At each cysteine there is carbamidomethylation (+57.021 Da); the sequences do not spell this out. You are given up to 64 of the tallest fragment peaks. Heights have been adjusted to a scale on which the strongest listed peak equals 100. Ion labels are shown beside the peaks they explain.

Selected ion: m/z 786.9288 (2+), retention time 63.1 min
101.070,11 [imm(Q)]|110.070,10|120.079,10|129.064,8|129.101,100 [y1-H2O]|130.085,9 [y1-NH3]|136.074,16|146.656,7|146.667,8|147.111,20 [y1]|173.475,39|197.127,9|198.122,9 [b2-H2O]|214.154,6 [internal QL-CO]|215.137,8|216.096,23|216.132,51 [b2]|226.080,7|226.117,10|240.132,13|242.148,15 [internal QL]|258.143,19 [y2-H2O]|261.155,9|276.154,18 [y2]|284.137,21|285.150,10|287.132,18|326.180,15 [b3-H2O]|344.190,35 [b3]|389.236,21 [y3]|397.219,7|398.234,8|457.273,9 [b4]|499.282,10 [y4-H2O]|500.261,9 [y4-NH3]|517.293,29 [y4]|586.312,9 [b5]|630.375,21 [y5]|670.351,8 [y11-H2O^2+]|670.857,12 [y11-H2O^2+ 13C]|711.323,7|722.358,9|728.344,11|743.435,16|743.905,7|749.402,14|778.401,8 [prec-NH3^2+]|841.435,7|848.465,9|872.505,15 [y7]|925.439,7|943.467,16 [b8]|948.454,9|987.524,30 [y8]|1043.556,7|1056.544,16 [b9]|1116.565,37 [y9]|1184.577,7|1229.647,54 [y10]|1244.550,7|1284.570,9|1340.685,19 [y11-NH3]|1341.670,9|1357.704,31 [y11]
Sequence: SKQLEDELIQLEK, 0.99
Formula: C68H117N17O25
Error: +1.5 ppm
Bonds covered: 10 of 12
Organism: Labeo rohita
Residues whose order the peaks leave open: S1-K2, E7-L8

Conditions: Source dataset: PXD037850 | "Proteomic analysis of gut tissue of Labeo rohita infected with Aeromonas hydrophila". The sample analysed here came from Labeo rohita. Proteolytic enzyme: trypsin. Instrument used: Orbitrap Fusion. Fragmentation used: HCD.